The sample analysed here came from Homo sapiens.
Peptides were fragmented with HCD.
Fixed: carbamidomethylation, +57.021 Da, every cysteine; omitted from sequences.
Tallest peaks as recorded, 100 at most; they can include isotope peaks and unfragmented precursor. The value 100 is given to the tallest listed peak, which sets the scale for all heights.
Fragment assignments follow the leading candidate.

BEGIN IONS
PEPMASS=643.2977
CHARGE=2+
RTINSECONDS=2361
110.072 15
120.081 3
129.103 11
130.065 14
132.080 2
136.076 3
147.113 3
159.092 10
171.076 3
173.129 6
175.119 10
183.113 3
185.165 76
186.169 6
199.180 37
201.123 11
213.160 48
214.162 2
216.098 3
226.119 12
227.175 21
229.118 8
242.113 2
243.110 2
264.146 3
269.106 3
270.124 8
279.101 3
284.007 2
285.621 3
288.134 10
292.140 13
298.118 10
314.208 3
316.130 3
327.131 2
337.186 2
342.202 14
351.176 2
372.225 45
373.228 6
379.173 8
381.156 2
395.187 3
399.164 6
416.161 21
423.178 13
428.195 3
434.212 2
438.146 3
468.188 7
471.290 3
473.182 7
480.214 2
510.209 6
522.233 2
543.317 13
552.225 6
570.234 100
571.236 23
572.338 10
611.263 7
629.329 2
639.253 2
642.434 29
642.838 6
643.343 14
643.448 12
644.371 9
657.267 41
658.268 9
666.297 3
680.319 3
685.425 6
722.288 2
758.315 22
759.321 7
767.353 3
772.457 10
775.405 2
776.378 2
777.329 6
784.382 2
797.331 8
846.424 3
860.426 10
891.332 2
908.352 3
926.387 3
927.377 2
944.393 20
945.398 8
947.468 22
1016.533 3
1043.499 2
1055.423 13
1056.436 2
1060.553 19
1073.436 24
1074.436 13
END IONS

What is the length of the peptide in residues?
The peptide has 11 residues.

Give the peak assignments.
279.101 y(2), 416.161 y(3), 473.182 y(4), 570.234 y(5), 285.621 y(5)^2, 657.267 y(6), 758.315 y(7), 944.393 y(8), 1073.436 y(9), 213.160 b(2), 342.202 b(3), 629.329 b(5), 552.225 y(5)-H2O, 639.253 y(6)-H2O, 926.387 y(8)-H2O, 1055.423 y(9)-H2O, 185.165 a(2), 314.208 a(3), 201.123 int VE-CO, 229.118 int VE, 242.113 int SPG, 269.106 int HM, 270.124 int WT-H2O, 288.134 int WT, 292.140 int PGH, 298.118 int EW-H2O, 316.130 int EW, 379.173 int SPGH, 423.178 int PGHM, 110.072 immonium H, 159.092 immonium W, 186.169 a(2) 13C, 214.162 b(2) 13C, 571.236 y(5) 13C, 658.268 y(6) 13C, 759.321 y(7) 13C, 945.398 y(8) 13C, 1074.436 y(9) 13C

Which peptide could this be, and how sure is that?
  LVEWTSPGHME - confident, 99%